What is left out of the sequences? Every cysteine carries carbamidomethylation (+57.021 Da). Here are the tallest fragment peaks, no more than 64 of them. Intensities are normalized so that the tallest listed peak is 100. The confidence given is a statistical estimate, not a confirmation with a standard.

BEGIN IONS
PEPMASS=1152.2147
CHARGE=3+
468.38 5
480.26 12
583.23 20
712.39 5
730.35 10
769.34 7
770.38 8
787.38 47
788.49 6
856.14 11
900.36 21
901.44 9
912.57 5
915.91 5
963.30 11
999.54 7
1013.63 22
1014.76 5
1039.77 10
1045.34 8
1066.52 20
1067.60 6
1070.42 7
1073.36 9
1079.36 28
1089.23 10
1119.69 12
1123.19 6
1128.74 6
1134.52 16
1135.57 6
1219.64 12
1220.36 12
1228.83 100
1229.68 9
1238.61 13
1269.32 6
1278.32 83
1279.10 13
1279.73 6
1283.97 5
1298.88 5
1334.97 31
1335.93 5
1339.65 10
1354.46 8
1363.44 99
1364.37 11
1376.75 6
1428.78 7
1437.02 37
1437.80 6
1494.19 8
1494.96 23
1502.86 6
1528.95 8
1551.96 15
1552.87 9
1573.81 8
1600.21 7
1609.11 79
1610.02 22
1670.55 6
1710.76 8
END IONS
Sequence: [+26.0157]-VLNDDFGLVEGLMTTIHAYTGDQNTQDAPHR, probability 85% or another sequence or form, probability 15%
Calculated monoisotopic mass: 3453.6259 Da
Precursor mass error: -1.1 ppm
Explained intensity: 73%
Bonds covered: 18 of 30
Fragment assignments: 480.26 = y4+ | 1066.52 = y9+ | 1238.61 = y11+ | 1339.65 = y12+ | 1573.81 = y14+ | 1710.76 = y15+ | 856.14 = y15++ | 912.57 = y16++ | 963.30 = y17++ | 1013.63 = y18++ | 1079.36 = y19++ | 1228.83 = y22++ | 1278.32 = y23++ | 1334.97 = y24++ | 1363.44 = y25++ | 1437.02 = y26++ | 1494.19 = y27++ | 1551.96 = y28++ | 1609.11 = y29++ | 468.38 = b4+ | 583.23 = b5+ | 730.35 = b6+ | 787.38 = b7+ | 900.36 = b8+ | 999.54 = b9+ | 1219.64 = y22-H2O++ | 712.39 = b6-H2O+ | 769.34 = b7-H2O+ | 770.38 = b7-NH3+ | 788.49 = b7+ isotope | 901.44 = b8+ isotope | 1067.60 = y9+ isotope

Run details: Species: Staphylococcus aureus subsp. aureus str. Newman. The sample: strain: Newman; material: cells; medium: chemically defined medium without methionine; treatment: methionine addition after methionine deprivation; dose: 10 mM methionine. Digestion: trypsin. The fragment scans are low resolution (about ±0.5 m/z).